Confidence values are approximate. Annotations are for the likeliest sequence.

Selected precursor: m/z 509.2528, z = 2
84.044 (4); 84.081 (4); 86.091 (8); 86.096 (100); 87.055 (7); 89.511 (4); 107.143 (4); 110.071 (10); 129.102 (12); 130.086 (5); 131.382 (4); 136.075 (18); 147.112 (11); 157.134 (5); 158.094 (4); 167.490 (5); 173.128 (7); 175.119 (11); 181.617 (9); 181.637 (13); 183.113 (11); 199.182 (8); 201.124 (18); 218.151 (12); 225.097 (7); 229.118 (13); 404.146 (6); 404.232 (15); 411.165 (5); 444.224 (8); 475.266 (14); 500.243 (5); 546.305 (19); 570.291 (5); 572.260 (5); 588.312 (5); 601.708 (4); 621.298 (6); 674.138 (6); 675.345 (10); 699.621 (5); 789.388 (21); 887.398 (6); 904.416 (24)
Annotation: 147.11 (y1); 218.15 (y2); 404.23 (y3); 475.27 (y4); 546.31 (y5); 675.35 (y6); 789.39 (y7); 904.42 (y8); 229.12 (b2); 129.10 (y1-H2O); 130.09 (y1-NH3); 887.40 (y8-NH3); 201.12 (a2); 500.24 (p-H2O++); 84.04 (immonium E-H2O); 84.08 (immonium K-NH3); 86.10 (immonium L/I); 87.06 (immonium N)
Peptide call: LDNEAAWAK, 99%
Observed mass: 1016.491 Da; Order not shown by the fragments: none

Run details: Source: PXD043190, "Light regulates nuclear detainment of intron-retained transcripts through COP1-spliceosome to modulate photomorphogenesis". Sample from Arabidopsis thaliana. The proteins had been digested by trypsin. The instrument in this experiment was Orbitrap Fusion; ions were fragmented by HCD.